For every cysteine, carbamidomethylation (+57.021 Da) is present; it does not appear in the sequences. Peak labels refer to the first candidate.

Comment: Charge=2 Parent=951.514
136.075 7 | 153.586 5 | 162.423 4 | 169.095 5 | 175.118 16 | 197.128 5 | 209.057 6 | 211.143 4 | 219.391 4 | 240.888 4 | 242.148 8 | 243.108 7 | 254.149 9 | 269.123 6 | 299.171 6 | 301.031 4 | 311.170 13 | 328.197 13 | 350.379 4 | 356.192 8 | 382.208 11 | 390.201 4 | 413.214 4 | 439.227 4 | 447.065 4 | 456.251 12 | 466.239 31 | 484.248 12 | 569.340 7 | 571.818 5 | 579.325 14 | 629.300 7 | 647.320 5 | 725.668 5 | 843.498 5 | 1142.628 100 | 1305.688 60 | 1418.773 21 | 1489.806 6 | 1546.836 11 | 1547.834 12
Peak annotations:
y1 +R	175.118
y8	843.498
y11 +PAM	1142.628
y11^2	571.818
y12 +Y	1305.688
y13 +I	1418.773
y14 +A	1489.806
y15 +G	1546.836
b4	243.108
b5 +L	356.192
b6 +G	413.214
b7 +A	484.248
b7-H2O	466.239
b8-H2O	579.325
a5	328.197
a7	456.251
internal PA	169.095
internal LGA	242.148
internal AGGL	299.171
imm Y	136.075
y15 13C	1547.834
Leading candidate: GAGGLGAIYPAMANSIVALR
Match confidence: very likely
Modifications: none | Monoisotopic mass: 1901.0193 Da | Matched intensity: 76% | Bond coverage: 8 of 19 | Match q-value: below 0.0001 | Order taken from the database: G1-G4, P10-M12, A13-L19

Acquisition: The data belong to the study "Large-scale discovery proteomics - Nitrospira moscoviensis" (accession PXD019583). The sample was taken from Nitrospira moscoviensis. Sample details: run type: fraction series; strain: M-1; genome: NZ_CP011801.1; material: cells; medium: NOB mineral salts medium with nitrite; setting: membrane bioreactor, steady state; extract: soluble protein fraction, high pH reversed-phase fractionated; fraction: high pH fraction 8. The protein sample was treated with trypsin for digestion. Mass spectrometer used: Q Exactive.